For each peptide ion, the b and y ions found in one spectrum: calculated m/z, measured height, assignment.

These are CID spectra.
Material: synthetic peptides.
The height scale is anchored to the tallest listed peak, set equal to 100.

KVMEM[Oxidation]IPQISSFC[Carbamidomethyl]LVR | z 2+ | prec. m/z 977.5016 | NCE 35
274.1874 1 y2
359.2112 1 b3
387.2714 1 y3
487.2459 1 b8++
488.2537 1 b4
491.2629 1 y8++
547.3021 2 y4
555.2922 1 y9++
587.3040 1 b10++
603.8186 1 y10++
635.2891 2 b5
660.3607 1 y11++
694.3705 2 y5
704.3542 1 b12++
748.3732 17 b6
781.4025 6 y6
784.3695 1 b13++
798.3997 1 y13++
840.9116 1 b14++
845.4260 2 b7
863.9199 1 y14++
868.4346 17 y7
890.4457 1 b15++
913.4541 5 y15++
973.4846 1 b8
981.5186 2 y8
1086.5686 7 b9
1109.5771 3 y9
1173.6006 2 b10
1206.6300 100 y10
1260.6327 1 b11
1319.7140 10 y11
1407.7010 1 b12
1466.7494 5 y12
1567.7317 1 b13
1595.7920 2 y13
1680.8158 1 b14
1726.8325 2 y14
1779.8842 2 b15
1825.9009 1 y15

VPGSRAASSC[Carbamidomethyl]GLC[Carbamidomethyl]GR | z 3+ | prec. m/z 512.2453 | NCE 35
175.1190 1 y1
196.5892 1 y3++
197.1284 5 b2
232.1404 4 y2
249.1452 1 b5++
253.1312 1 y4++
254.1499 1 b3
281.6419 1 y5++
320.1823 2 b7++
341.1819 1 b4
361.6573 7 y6++
363.6983 3 b8++
392.1711 13 y3
405.1733 6 y7++
407.2143 2 b9++
448.6893 5 y8++
484.2079 3 y9++
487.2296 22 b10++
497.2831 4 b5
505.2551 6 y4
519.7264 1 y10++
562.2766 21 y5
568.3202 2 b6
572.2824 6 b12++
639.3573 6 b7
641.2930 4 y12++
652.2977 14 b13++
669.8037 100 y13++
718.3301 94 y14++
722.3073 7 y6
726.3893 3 b8
809.3393 2 y7
813.4213 3 b9
896.3713 2 y8
967.4084 1 y9
973.4520 1 b10
1030.4735 1 b11
1038.4456 1 y10
1143.5575 1 b12

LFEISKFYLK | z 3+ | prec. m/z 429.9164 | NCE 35
147.1128 2 y1
212.1337 1 y3++
260.1969 2 y2
261.1598 19 b2
285.6679 2 y4++
349.7154 1 y5++
359.7103 1 b6++
390.2024 3 b3
393.2314 4 y6++
423.2602 5 y3
449.7735 16 y7++
503.2864 1 b4
514.2947 100 y8++
514.7762 75 b8++
570.3286 7 y4
571.3182 2 b9++
587.8290 95 y9++
590.3184 2 b5
698.4236 1 y5
718.4134 1 b6
785.4556 3 y6
865.4818 1 b7
898.5397 1 y7
1027.5823 1 y8
1028.5452 1 b8

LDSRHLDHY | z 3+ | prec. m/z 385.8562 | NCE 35
160.0737 1 y2++
182.0812 13 y1
229.1183 16 b2
236.6293 1 b4++
274.1292 3 y4++
305.1588 9 b5++
316.1503 2 b3
319.1401 5 y2
342.6586 3 y5++
361.7008 3 b6++
419.2143 3 b7++
420.7092 1 y6++
434.1670 5 y3
464.2252 73 y7++
472.2514 1 b4
487.7438 35 b8++
521.7387 100 y8++
547.2511 6 y4
609.3104 5 b5
684.3100 1 y5
722.3944 1 b6
837.4213 3 b7
840.4111 1 y6

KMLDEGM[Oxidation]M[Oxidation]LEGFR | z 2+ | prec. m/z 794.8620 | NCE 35
260.1427 7 b2
322.1874 1 y2
337.6625 2 b6++
373.2268 6 b3
379.2088 22 y3
411.1802 2 b7++
458.2068 1 y7++
488.2537 46 b4
508.2514 15 y4
541.2400 2 b9++
551.2388 2 y9++
617.2963 9 b5
621.3355 13 y5
634.2720 2 b11++
665.2943 13 y11++
674.3178 7 b6
707.8062 5 b12++
730.8146 100 y12++
768.3709 9 y6
821.3532 3 b7
915.4063 8 y7
968.3886 4 b8
972.4277 27 y8
1081.4727 8 b9
1101.4703 57 y9
1210.5153 25 b10
1216.4973 27 y10
1267.5367 3 b11
1329.5813 14 y11
1414.6051 6 b12
1460.6218 15 y12

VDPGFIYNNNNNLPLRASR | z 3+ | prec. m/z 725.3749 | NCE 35
215.1026 1 b2
245.1482 1 y4++
262.1510 1 y2
312.1554 1 b3
333.1881 1 y3
350.2166 2 y6++
369.1768 3 b4
406.7587 1 y7++
489.2892 1 y4
516.2453 24 b5
629.3293 24 b6
634.8445 9 y11++
691.8660 13 y12++
699.4260 9 y6
773.3976 79 y13++
792.3926 8 b7
829.9397 100 y14++
906.4356 3 b8
921.4683 2 b16++
926.5530 1 y8
931.9846 9 y16++
956.9869 4 b17++
1000.5029 2 b18++
1020.4785 1 b9
1038.0245 4 y18++
1040.5959 1 y9
1134.5215 1 b10
1248.5643 1 b11
1362.6073 1 b12
1475.6914 1 b13

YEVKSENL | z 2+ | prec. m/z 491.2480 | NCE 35
246.1448 6 y2
293.1132 67 b2
304.1579 1 b5++
345.1951 1 y6++
368.6792 1 b6++
375.1874 2 y3
392.1816 16 b3
425.7007 44 b7++
462.2195 8 y4
520.2766 1 b4
590.3144 26 y5
607.3086 1 b5
689.3828 100 y6
736.3512 9 b6
818.4254 6 y7
850.3941 15 b7

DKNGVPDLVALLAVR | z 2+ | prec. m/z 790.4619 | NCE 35
244.1292 1 b2
274.1874 1 y2
345.2245 1 y3
358.1721 2 b3
371.2527 1 y7++
415.1936 1 b4
420.2165 1 b8++
458.3085 2 y4
485.3082 1 y9++
505.2693 1 b10++
514.2620 17 b5
533.8346 1 y10++
561.8113 1 b11++
571.3926 2 y5
583.3688 1 y11++
611.3148 1 b6
618.3533 1 b12++
642.4297 6 y6
653.8719 1 b13++
668.9010 1 y13++
703.4061 1 b14++
726.3417 3 b7
741.4981 4 y7
839.4258 1 b8
854.5822 7 y8
938.4942 2 b9
969.6091 2 y9
1009.5313 1 b10
1066.6619 100 y10
1122.6154 1 b11
1165.7303 3 y11
1222.7518 8 y12
1235.6995 1 b12
1306.7366 1 b13
1336.7947 8 y13
1405.8049 1 b14

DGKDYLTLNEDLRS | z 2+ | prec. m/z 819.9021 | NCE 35
262.1510 2 y2
301.1506 4 b3
375.2350 53 y3
416.1776 17 b4
474.2433 1 y8++
490.2620 9 y4
575.2748 1 b10++
579.2409 15 b5
612.3170 1 y10++
619.3046 11 y5
632.7882 1 b11++
669.8304 1 y11++
689.3303 1 b12++
692.3250 35 b6
733.3475 53 y6
733.8779 53 y12++
762.3887 44 y13++
767.3808 46 b13++
793.3727 11 b7
846.4316 40 y7
906.4567 17 b8
947.4792 100 y8
1020.4996 5 b9
1060.5634 49 y9
1149.5422 11 b10
1223.6266 39 y10
1264.5692 52 b11
1338.6536 33 y11
1377.6532 4 b12
1466.7485 1 y12
1523.7700 1 y13
1533.7544 1 b13

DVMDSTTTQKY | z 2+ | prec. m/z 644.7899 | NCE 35
182.0812 2 y1
215.1026 19 b2
310.1761 32 y2
346.1431 12 b3
371.1925 1 y6++
438.2347 10 y3
461.1701 17 b4
472.2220 1 y8++
537.7422 100 y9++
539.2824 27 y4
548.2021 15 b5
554.2530 40 b10++
587.2764 3 y10++
640.3301 1 y5
649.2498 4 b6
741.3777 16 y6
750.2974 11 b7
828.4098 33 y7
851.3452 11 b8
943.4367 60 y8
979.4037 38 b9
1074.4772 53 y9
1107.4987 38 b10